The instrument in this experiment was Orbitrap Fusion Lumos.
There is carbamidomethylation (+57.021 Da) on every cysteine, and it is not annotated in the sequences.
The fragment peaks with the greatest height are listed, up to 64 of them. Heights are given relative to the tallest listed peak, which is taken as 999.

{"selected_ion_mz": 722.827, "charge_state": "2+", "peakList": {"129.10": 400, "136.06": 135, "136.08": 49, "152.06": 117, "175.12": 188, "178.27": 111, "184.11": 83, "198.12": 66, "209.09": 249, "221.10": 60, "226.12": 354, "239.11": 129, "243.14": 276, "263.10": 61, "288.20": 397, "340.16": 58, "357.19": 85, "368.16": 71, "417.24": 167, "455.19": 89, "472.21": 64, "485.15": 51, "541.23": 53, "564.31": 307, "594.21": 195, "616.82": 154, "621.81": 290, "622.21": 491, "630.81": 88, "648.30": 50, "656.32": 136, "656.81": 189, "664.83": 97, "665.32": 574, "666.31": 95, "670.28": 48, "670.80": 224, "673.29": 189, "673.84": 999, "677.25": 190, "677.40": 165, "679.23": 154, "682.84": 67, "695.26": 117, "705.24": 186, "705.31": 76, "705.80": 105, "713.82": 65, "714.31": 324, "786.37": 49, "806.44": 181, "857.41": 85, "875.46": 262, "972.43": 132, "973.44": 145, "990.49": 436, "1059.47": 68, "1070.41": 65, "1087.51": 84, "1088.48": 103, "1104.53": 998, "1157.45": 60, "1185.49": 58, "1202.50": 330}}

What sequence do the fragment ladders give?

Neutral precursor mass: 1443.639 Da, from m/z 722.827 at charge 2+.

y series, read from the C-terminus, beginning at water plus a proton (19.018):
y1 175.12: +156.10 = R
y2 288.20: +113.08 = L/I
y3 417.24: +129.04 = E
y4 564.31: +147.07 = F
y5 677.40: +113.09 = L/I
y6 806.44: +129.04 = E
y7 973.44: +167.00 = S(+79.97)
y9 1202.50: +229.06 = a gap, perhaps D + N
How far from the last y ion to MH+? 242.15 = a gap, perhaps K + N

From the N-terminus, the b series, with one proton (1.007) as its origin:
b2 243.14: +242.13 = a gap, perhaps E + L/I, or K + N
b3 357.19: +114.05 = N
b4 472.21: +115.02 = D
b 1157.45: +685.24 = residues not identified by this step
How far from the last b ion to MH+ minus water? 269.19 = a gap, perhaps L/I + R

Partial sequence: {242.13}NDS[Phospho]ELFELR. I and L are not distinguished.

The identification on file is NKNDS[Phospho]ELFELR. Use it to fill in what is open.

Gap 242.13 -> NK (242.138)
The whole peptide comes to 1443.640 Da, against 1443.639 measured.

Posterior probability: 99%
Peak labels:
175.12 y1
226.12 b2-NH3
243.14 b2
288.20 y2
340.16 b3-NH3
357.19 b3
417.24 y3
455.19 b4-NH3
472.21 b4
541.23 b5-H3PO4
564.31 y4
616.82 y10-H3PO4^2
670.28 b6-H3PO4
673.84 p-H3PO4^2
677.40 y5
713.82 p-H2O^2
714.31 p-NH3^2
806.44 y6
875.46 y7-H3PO4
973.44 y7
990.49 y8-H3PO4
1059.47 b9-H3PO4
1104.53 y9-H3PO4
1157.45 b9
1185.49 y9-NH3
1202.50 y9